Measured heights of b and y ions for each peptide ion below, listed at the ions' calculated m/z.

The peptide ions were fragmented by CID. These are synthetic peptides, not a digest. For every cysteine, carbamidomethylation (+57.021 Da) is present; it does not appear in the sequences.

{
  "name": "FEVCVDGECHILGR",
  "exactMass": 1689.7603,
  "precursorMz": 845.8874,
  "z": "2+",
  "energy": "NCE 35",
  "ms2": [[277.118,0.120,"b2"],[345.224,0.200,"y3"],[376.187,0.080,"b3"],[458.309,0.120,"y4"],[471.235,0.030,"y8^2+"],[528.748,0.020,"y9^2+"],[536.217,0.110,"b4"],[578.282,0.040,"y10^2+"],[595.367,0.160,"y5"],[617.237,0.040,"b10^2+"],[635.286,0.080,"b5"],[658.298,0.400,"y11^2+"],[707.832,0.840,"y12^2+"],[750.313,0.230,"b6"],[755.398,0.320,"y6"],[758.832,0.020,"b13^2+"],[772.353,0.070,"y13^2+"],[807.334,0.030,"b7"],[884.441,0.070,"y7"],[936.377,0.050,"b8"],[941.462,1.000,"y8"],[1056.489,0.800,"y9"],[1096.407,0.030,"b9"],[1155.557,0.330,"y10"],[1233.466,0.130,"b10"],[1315.588,0.230,"y11"],[1346.550,0.270,"b11"],[1414.657,0.060,"y12"],[1459.634,0.270,"b12"],[1516.656,0.050,"b13"]]
}

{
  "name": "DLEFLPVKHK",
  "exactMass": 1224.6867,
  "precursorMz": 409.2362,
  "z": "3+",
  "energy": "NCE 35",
  "ms2": [[229.118,0.150,"b2"],[304.698,0.020,"y5^2+"],[358.161,0.030,"b3"],[361.240,0.020,"y6^2+"],[434.774,0.190,"y7^2+"],[499.295,1.000,"y8^2+"],[608.388,0.010,"y5"],[618.313,0.010,"b5"]]
}

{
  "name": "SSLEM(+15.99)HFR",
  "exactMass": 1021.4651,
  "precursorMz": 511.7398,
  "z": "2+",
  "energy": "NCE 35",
  "ms2": [[175.119,0.130,"y1"],[288.155,0.050,"b3"],[303.644,0.040,"y4^2+"],[322.187,0.450,"y2"],[368.166,0.090,"y5^2+"],[417.198,0.090,"b4"],[424.708,1.000,"y6^2+"],[459.246,0.420,"y3"],[468.224,0.310,"y7^2+"],[564.233,0.050,"b5"],[606.282,0.410,"y4"],[701.292,0.230,"b6"],[735.324,0.530,"y5"],[848.361,0.300,"b7"]]
}

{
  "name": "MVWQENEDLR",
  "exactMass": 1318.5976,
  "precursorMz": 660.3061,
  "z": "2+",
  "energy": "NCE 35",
  "ms2": [[231.116,0.050,"b2"],[288.203,0.160,"y2"],[403.230,0.060,"y3"],[417.195,0.070,"b3"],[532.273,0.050,"y4"],[545.254,1.000,"b4"],[594.786,0.050,"y9^2+"],[646.315,0.160,"y5"],[674.297,0.050,"b5"],[775.358,0.250,"y6"],[788.340,0.020,"b6"],[903.417,0.240,"y7"],[917.382,0.030,"b7"],[1032.409,0.130,"b8"],[1089.496,0.290,"y8"],[1145.493,0.040,"b9"],[1188.564,0.010,"y9"]]
}

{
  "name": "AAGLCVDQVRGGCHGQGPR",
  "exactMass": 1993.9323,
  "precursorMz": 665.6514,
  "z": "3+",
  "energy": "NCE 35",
  "ms2": [[200.103,0.020,"b3"],[313.187,0.030,"b4"],[463.206,0.010,"y9^2+"],[473.218,0.020,"b5"],[514.273,0.020,"y5"],[541.257,0.050,"y10^2+"],[572.286,0.020,"b6"],[590.791,0.070,"y11^2+"],[592.796,0.020,"b12^2+"],[651.332,0.030,"y6"],[654.821,0.150,"y12^2+"],[687.313,0.020,"b7"],[712.334,0.250,"y13^2+"],[741.340,0.030,"b14^2+"],[761.868,0.350,"y14^2+"],[833.880,0.040,"b16^2+"],[841.884,1.000,"y15^2+"],[898.426,0.070,"y16^2+"],[925.406,0.020,"y9"],[926.936,0.410,"y17^2+"],[962.455,0.010,"y18^2+"]]
}

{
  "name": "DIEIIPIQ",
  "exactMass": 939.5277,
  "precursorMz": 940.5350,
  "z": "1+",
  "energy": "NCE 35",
  "ms2": [[357.213,1.000,"y3"],[358.161,0.220,"b3"],[470.297,0.130,"y4"],[471.245,0.480,"b4"],[583.381,0.070,"y5"],[584.329,0.990,"b5"],[681.382,0.070,"b6"],[712.424,0.070,"y6"],[794.466,0.280,"b7"],[825.508,0.080,"y7"]]
}

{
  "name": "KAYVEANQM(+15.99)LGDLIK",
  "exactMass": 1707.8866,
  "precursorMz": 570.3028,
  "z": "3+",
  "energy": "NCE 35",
  "ms2": [[260.197,0.066,"y2"],[296.160,0.016,"b5^2+"],[331.679,0.033,"b6^2+"],[363.203,0.033,"b3"],[373.281,0.049,"y3"],[388.701,0.049,"b7^2+"],[403.228,0.082,"y7^2+"],[452.730,0.148,"b8^2+"],[462.271,0.164,"b4"],[467.257,0.213,"y8^2+"],[524.279,0.131,"y9^2+"],[526.247,0.541,"b9^2+"],[545.329,0.738,"y5"],[559.797,0.410,"y10^2+"],[582.790,0.082,"b10^2+"],[591.314,0.098,"b5"],[624.319,0.131,"y11^2+"],[658.413,0.459,"y6"],[662.351,0.115,"b6"],[668.814,0.066,"b12^2+"],[673.853,0.033,"y12^2+"],[725.356,0.344,"b13^2+"],[755.385,0.246,"y13^2+"],[776.394,0.164,"b7"],[781.898,1.000,"b14^2+"],[805.449,0.213,"y7"],[904.452,0.049,"b8"],[933.507,0.049,"y8"],[1051.488,0.016,"b9"]]
}